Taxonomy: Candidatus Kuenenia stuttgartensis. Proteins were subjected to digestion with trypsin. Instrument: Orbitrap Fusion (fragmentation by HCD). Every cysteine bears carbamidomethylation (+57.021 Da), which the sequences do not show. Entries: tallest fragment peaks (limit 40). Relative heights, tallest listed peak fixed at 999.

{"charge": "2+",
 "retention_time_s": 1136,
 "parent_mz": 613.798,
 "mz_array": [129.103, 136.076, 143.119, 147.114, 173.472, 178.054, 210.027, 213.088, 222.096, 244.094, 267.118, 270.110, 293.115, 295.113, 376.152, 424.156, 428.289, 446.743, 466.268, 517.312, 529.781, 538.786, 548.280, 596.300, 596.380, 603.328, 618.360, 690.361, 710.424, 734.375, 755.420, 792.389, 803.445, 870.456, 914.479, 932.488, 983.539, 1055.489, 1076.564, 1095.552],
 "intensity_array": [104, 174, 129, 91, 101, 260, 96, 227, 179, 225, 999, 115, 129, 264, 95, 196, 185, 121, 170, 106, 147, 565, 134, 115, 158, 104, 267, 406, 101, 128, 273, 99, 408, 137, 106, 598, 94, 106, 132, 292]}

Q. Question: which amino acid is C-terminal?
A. K, lysine.

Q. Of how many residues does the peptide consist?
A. The peptide is 10 residues long.

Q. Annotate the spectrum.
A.
147.11: y(1) +K
466.27: y(4) +YGV
603.33: y(5) +H
690.36: y(6) +S
803.45: y(7) +I
932.49: y(8) +E
1095.55: y(9) +Y
548.28: y(9) 2+
295.11: b(2) +MY
424.16: b(3) +E
129.10: y(1)-H2O
914.48: y(8)-H2O
267.12: a(2)
293.12: int(YE)
136.08: imm(Y)

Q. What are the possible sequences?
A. MYEISHYGVK
Certainty: 99%

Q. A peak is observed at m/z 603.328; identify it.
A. The peak at m/z 603.328 is assigned to y(5), which represents the last 5 residues (HYGVK), charge 1+.